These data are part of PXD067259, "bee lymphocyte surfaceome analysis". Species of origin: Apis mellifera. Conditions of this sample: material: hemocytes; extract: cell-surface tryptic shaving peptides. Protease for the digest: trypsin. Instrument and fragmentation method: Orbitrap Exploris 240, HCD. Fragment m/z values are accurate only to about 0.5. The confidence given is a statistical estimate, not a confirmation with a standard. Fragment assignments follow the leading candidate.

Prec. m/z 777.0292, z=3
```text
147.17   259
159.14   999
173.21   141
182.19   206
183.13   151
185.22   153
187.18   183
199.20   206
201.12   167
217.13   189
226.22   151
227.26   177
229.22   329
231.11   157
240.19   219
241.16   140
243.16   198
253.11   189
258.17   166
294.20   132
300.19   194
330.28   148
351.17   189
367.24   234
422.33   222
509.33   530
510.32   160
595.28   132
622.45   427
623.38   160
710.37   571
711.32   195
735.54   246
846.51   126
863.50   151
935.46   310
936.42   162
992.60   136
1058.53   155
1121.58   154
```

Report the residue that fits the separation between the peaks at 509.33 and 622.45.
For a gap of 113.12, the match is leucine or isoleucine (L/I), with residue mass 113.08.

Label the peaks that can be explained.
| m/z | ion |
|---|---|
| 147.17 | y1+ |
| 294.20 | y2+ |
| 351.17 | y3+ |
| 422.33 | y4+ |
| 509.33 | y5+ |
| 622.45 | y6+ |
| 735.54 | y7+ |
| 863.50 | y8+ |
| 992.60 | y9+ |
| 231.11 | b2+ |
| 595.28 | b5+ |
| 710.37 | b6+ |
| 935.46 | b8+ |
| 846.51 | y8-NH3+ |
| 1121.58 | b9+ or y10+ |
| 159.14 | immonium W |
| 510.32 | y5+ isotope |
| 623.38 | y6+ isotope |
| 711.32 | b6+ isotope |

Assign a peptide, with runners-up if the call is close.
  DDINHDPQWSEEQIISAGFK (99%)